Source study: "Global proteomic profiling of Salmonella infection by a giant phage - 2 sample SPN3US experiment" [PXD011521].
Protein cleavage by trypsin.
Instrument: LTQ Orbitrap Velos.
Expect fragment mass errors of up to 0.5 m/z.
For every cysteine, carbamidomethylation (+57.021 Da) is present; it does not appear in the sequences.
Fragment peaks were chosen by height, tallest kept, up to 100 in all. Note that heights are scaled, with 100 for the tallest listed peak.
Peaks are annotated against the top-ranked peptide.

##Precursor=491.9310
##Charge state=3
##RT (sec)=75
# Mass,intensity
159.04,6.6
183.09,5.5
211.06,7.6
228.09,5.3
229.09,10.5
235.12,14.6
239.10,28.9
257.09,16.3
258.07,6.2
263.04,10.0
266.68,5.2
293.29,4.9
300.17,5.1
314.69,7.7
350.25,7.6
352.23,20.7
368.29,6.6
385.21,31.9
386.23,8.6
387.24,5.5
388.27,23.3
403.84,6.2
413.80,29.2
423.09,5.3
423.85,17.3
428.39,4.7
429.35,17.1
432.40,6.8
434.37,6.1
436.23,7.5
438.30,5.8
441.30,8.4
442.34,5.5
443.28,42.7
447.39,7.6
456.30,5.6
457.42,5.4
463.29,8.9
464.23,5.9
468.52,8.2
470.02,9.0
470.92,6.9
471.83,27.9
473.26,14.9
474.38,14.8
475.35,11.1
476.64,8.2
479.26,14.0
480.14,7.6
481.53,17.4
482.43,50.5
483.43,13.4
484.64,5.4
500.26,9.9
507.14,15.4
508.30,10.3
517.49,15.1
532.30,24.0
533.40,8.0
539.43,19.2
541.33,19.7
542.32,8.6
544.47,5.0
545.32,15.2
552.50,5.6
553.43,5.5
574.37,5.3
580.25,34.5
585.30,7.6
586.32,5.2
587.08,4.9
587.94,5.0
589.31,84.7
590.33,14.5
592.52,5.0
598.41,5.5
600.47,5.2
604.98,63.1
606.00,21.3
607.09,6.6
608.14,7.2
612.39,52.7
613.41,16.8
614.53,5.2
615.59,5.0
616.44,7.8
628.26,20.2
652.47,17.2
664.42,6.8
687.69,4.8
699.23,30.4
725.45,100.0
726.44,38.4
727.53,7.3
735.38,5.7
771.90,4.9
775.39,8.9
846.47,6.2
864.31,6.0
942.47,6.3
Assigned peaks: 589.31 (y5), 443.28 (b8^2+), 385.21 (y3), 699.23 (b7), 471.83 (b9^2+), 532.30 (y4), 388.27 (y6^2+), 628.26 (b6), 423.85 (y7^2+), 652.47 (y11^2+), 545.32 (b10^2+), 590.33 (y5 isotope), 500.26 (b5), 775.39 (y6), 386.23 (y3 isotope), 533.40 (y4 isotope), 159.04 (immonium W), 942.47 (b9), 846.47 (y7), 300.17 (b3), 587.94 (y10^2+), 544.47 (y9^2+)
First choice: VAESLQAWGFPLR, probability 99%
Modifications: none
Molecular formula: C69H104N18O18
Calculated monoisotopic mass: 1472.7776 Da
Matched intensity: 29%
Observed mass: 1472.771 Da